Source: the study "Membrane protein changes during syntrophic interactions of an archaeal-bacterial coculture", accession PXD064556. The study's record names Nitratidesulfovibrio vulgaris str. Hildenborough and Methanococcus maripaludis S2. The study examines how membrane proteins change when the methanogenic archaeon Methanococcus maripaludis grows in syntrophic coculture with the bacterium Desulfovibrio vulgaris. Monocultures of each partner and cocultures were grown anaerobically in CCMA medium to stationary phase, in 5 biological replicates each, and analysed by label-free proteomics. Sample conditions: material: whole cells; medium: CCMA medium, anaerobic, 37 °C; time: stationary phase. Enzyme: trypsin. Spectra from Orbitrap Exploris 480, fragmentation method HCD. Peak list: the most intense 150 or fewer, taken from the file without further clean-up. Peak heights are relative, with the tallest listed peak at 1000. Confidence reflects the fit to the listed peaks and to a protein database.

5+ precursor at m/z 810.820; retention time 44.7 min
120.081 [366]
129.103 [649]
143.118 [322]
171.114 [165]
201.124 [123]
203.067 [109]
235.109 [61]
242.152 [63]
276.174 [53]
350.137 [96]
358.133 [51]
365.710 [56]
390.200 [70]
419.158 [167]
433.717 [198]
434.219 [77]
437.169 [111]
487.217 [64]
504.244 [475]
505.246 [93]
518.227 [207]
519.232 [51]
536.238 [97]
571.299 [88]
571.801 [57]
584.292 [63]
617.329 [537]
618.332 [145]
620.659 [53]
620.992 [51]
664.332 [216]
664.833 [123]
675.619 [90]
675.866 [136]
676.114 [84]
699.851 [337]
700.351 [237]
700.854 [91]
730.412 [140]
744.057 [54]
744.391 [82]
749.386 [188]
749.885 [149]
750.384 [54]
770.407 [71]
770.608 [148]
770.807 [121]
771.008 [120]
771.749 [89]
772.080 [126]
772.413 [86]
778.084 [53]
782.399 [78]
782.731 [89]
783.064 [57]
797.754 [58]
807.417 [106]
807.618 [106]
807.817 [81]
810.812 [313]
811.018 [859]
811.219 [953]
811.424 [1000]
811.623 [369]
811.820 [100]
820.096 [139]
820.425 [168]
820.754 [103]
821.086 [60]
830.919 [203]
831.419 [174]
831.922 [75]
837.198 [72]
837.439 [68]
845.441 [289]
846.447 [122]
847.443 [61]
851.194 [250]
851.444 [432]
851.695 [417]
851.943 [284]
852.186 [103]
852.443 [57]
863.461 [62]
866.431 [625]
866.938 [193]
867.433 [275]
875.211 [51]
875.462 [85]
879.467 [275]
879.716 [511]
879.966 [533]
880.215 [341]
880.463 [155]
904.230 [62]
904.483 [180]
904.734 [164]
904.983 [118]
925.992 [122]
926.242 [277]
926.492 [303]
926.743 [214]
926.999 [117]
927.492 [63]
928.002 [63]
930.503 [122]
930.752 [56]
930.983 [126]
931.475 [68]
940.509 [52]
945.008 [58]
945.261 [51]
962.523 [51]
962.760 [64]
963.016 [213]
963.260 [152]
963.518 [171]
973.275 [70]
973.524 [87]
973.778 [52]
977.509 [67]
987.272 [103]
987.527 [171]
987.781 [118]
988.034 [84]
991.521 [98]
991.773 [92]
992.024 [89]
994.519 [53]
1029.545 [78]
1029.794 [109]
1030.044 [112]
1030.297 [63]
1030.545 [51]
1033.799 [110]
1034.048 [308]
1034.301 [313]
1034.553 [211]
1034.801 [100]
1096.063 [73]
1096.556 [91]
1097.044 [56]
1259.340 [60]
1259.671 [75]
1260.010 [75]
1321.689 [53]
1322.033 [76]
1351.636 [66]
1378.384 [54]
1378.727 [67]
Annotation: 584.292 is y6, 866.431 is y9 +PNA, 433.717 is y9++, 994.519 is y10 +K, 571.299 is y11++ +F, 664.332 is y13++ +GE, 699.851 is y14++ +A, 749.386 is y15++ +V, 830.919 is y16++ +Y, 620.659 is y18+++ +KA, 744.057 is y22+++, 782.399 is y23+++ +D, 820.096 is y24+++ +I, 770.407 is y36^5, 1321.689 is y37+++ +D, 203.067 is b2 +SD, 350.137 is b3 +F, 437.169 is b4 +S, 536.238 is b5 +V, 1351.636 is b12, 1096.063 is b20++, 419.158 is b4-H2O, 518.227 is b5-H2O, 807.417 is parent-NH3^5, 810.812 is parent^5, 120.081 is F immonium, 434.219 is y9++ iso1, 519.232 is b5-H2O iso1, 571.801 is y11++ iso1, 620.992 is y18+++ iso1, 664.833 is y13++ iso1, 700.351 is y14++ iso1, 700.854 is y14++ iso2, 744.391 is y22+++ iso1, 749.885 is y15++ iso1, 750.384 is y15++ iso2, 770.608 is y36^5 iso1, 770.807 is y36^5 iso2, 771.008 is y36^5 iso3, 782.731 is y23+++ iso1, 783.064 is y23+++ iso2, 807.618 is parent-NH3^5 iso1, 807.817 is parent-NH3^5 iso2, 811.018 is parent^5 iso1, 811.219 is parent^5 iso2, 811.424 is parent^5 iso3, 820.425 is y24+++ iso1, 820.754 is y24+++ iso2, 821.086 is y24+++ iso3, 831.419 is y16++ iso1, 831.922 is y16++ iso2, 867.433 is y9 iso1, 1096.556 is b20++ iso1, 1322.033 is y37+++ iso1
Potential peptides:
1) SDFSVIGTWKDDIKIDAEAVKAYVAGEFKPNAGAHSGR (0.90)
Calculated monoisotopic mass: 4049.0283 Da
Cleavages seen: 18 of 37
Source protein: Sulfite reductase, dissimilatory-type subunit alpha (dsvA, P45574)
Location: 232-269
Protein's organism: Nitratidesulfovibrio vulgaris
Measured neutral mass: 4049.064 Da
Residues the ladder does not order: I6-D12, I13-K14, A17-V20, K21-A22, G26-E27, P30-A32, G33-R38